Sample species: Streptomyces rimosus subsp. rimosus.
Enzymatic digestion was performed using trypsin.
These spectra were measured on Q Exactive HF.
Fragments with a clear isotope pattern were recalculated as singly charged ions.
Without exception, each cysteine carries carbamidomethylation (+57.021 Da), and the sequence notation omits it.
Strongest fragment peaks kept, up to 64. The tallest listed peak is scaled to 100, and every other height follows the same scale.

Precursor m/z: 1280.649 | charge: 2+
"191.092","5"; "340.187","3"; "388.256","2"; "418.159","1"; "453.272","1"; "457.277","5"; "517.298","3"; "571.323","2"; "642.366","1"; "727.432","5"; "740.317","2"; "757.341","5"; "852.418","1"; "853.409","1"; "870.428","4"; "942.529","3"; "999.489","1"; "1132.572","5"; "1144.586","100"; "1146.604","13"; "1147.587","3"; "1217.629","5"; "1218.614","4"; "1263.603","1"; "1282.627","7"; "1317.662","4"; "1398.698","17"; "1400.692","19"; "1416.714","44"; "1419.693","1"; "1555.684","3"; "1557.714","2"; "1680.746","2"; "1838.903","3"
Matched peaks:
mz,ion
1144.59,b12
1398.70,y13-H2O
1416.71,y13
1557.71,y15-NH3
Putative peptide: NTAGPALLFTSAAWTSFVGGLADHR
Estimated confidence: 30%